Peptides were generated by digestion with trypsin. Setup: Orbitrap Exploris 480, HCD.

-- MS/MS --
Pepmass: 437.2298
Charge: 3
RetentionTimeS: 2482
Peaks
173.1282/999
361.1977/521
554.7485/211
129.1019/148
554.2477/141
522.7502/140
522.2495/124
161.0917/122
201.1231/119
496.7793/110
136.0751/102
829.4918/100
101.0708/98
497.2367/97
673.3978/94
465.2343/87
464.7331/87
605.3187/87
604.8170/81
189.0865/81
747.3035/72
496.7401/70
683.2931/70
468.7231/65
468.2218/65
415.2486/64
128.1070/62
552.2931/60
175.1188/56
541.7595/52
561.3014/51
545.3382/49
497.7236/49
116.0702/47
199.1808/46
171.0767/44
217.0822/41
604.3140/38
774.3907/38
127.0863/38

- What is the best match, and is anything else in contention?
  - TSEYGVQLREK, probability 99%

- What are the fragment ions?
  [(545.3382, "y4"), (673.3978, "y5"), (829.4918, "y7"), (415.2486, "y7(2+)"), (496.7793, "y8(2+)"), (561.3014, "y9(2+)"), (604.8170, "y10(2+)"), (189.0865, "b2"), (129.1019, "y1-H2O"), (552.2931, "y9-H2O(2+)"), (171.0767, "b2-H2O"), (161.0917, "a2"), (101.0708, "imm. Q"), (136.0751, "imm. Y"), (605.3187, "y10(2+) M+1")]

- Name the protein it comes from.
  Small ribosomal subunit protein uS4 (rpsD, Q8A4A1, Bacteroides thetaiotaomicron), residues 44 to 54 (not unique: other genes encoding it, 2).

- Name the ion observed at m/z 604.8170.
  The signal at m/z 604.8170 corresponds to y10(2+), namely the last 10 residues (SEYGVQLREK), charge 2+.

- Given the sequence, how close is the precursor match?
  The calculated m/z is 437.2297, so the error is +0.1 ppm.

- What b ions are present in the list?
  b2.